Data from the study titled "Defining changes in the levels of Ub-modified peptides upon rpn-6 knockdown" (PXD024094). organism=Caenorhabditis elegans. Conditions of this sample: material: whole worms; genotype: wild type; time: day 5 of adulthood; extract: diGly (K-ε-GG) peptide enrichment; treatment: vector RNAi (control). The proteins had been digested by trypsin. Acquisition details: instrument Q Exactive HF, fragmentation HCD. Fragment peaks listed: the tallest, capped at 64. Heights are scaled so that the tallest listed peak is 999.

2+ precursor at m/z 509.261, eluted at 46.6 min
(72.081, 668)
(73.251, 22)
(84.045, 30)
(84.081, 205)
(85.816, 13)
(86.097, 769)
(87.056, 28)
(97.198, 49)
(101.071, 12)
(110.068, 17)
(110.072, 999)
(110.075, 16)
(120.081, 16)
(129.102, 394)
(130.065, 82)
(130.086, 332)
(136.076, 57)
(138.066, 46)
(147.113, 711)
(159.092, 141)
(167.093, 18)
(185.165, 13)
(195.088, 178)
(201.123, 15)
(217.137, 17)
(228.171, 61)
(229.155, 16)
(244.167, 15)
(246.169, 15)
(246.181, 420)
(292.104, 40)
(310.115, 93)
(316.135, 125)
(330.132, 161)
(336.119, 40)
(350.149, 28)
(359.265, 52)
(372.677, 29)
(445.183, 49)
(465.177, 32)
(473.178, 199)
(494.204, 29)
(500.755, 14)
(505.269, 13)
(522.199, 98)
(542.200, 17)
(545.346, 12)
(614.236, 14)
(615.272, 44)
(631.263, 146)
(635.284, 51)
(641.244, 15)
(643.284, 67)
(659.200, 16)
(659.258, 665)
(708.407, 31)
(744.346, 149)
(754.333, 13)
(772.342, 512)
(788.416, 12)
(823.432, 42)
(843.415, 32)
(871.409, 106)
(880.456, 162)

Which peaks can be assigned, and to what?
147.113 -> y1 +K; 246.181 -> y2 +V; 359.265 -> y3 +I; 545.346 -> y4 +W; 708.407 -> y5 +Y; 823.432 -> y6 +D; 880.456 -> y7 +G; 195.088 -> b2 +HG; 310.115 -> b3 +D; 473.178 -> b4 +Y; 659.258 -> b5 +W; 330.132 -> b5++; 772.342 -> b6 +I; 871.409 -> b7 +V; 129.102 -> y1-H2O; 130.086 -> y1-NH3; 228.171 -> y2-H2O; 229.155 -> y2-NH3; 292.104 -> b3-H2O; 641.244 -> b5-H2O; 754.333 -> b6-H2O; 167.093 -> a2; 445.183 -> a4; 631.263 -> a5; 744.346 -> a6; 843.415 -> a7; 336.119 -> int. GDY; 350.149 -> int. YW; 465.177 -> int. DYW; 522.199 -> int. GDYW; 72.081 -> imm V; 84.081 -> imm K-NH3; 86.097 -> imm L/I; 110.072 -> imm H; 136.076 -> imm Y; 159.092 -> imm W

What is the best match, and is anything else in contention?
HGDYWIVK (confident)